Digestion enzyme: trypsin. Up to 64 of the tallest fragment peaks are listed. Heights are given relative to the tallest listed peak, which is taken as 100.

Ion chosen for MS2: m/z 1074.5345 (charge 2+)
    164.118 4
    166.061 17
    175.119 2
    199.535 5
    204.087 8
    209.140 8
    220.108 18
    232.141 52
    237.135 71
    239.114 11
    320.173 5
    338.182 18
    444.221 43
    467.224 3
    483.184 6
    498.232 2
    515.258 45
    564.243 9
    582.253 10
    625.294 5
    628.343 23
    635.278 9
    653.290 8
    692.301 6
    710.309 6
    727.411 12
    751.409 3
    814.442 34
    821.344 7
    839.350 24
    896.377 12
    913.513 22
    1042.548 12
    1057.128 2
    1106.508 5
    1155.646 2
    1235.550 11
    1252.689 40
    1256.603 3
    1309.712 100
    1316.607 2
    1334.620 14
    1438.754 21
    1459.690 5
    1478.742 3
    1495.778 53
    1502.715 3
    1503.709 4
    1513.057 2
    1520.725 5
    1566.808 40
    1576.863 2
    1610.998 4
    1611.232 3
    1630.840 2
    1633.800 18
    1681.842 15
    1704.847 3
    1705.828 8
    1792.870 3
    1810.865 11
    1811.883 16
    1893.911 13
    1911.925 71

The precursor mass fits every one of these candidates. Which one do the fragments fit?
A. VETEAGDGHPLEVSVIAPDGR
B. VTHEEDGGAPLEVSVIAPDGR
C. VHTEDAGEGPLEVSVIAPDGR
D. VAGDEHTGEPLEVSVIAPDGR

C, VHTEDAGEGPLEVSVIAPDGR.

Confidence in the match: 99%
Ions assigned:
175.119: y1
209.140: a2
232.141: y2
237.135: b2
239.114: internal-HT
320.173: b3-H2O
338.182: b3
444.221: y4
467.224: b4
483.184: internal-HTED
498.232: y5-NH3
515.258: y5
564.243: b5-H2O
582.253: b5
625.294: a6
628.343: y6
635.278: b6-H2O
653.290: b6
692.301: b7-H2O
710.309: b7
727.411: y7
814.442: y8
821.344: b8-H2O
839.350: b8
896.377: b9
913.513: y9
1042.548: y10
1106.508: b11
1155.646: y11
1235.550: b12
1252.689: y12
1309.712: y13
1316.607: b13-H2O
1334.620: b13
1438.754: y14
1478.742: y15-NH3
1495.778: y15
1502.715: b15-H2O
1503.709: b15-H2O isotope
1520.725: b15
1566.808: y16
1633.800: b16
1681.842: y17
1704.847: b17
1792.870: y18-H2O
1893.911: y19-H2O
1911.925: y19